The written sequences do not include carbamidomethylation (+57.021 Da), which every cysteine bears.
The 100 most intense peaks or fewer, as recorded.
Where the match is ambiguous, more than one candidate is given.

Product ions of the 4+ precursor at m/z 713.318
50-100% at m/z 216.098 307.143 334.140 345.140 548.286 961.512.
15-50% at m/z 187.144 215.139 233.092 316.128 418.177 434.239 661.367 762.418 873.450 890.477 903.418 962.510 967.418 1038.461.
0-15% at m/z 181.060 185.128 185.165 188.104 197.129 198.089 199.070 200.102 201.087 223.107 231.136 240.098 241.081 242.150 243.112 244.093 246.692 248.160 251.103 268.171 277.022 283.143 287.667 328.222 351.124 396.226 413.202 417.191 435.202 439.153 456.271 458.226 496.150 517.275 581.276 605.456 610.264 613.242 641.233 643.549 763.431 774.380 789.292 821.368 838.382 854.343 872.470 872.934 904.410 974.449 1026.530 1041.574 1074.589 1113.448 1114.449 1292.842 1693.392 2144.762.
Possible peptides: {"TNEIQNVAMHDGEMQIAEEQM[Oxidation]WTK via the M+1 peak": 0.65, "TNEIQN[Deamidated]VAMHDGEMQIAEEQM[Oxidation]WTK": 0.15, "none of these": 0.20}
Deamidation and a 13C precursor both add about 1 Da.
Matched peaks (best match):
- 345.140: b3+
- 216.098: b2+
- 967.418: y7+
- 903.418: y7-CH4SO+
- 1038.461: y8+
- 434.239: y3+
- 458.226: b4+
- 774.380: y6-CH4SO+
- 248.160: y2+
- 838.382: y6+
- 439.153: HDGE internal
- 517.275: y4-CH4SO+
- 581.276: y4+
- 188.104: a2+
- 198.089: b2-H2O+
- 199.070: b2-NH3+
- 231.136: y2-NH3+

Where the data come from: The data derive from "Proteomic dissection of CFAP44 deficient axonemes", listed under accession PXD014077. The analysed material came from Leishmania mexicana MHOM/GT/2001/U1103. Sample details: strain: MHOM/GT/2001/U1103 Cas9 T7; material: flagellar skeletons (axonemes) of promastigotes; genotype: parental (Cas9 T7); extract: detergent- and salt-insoluble flagellar skeleton fraction. Protein digestion was performed with trypsin. Spectra from Q Exactive, fragmentation method HCD.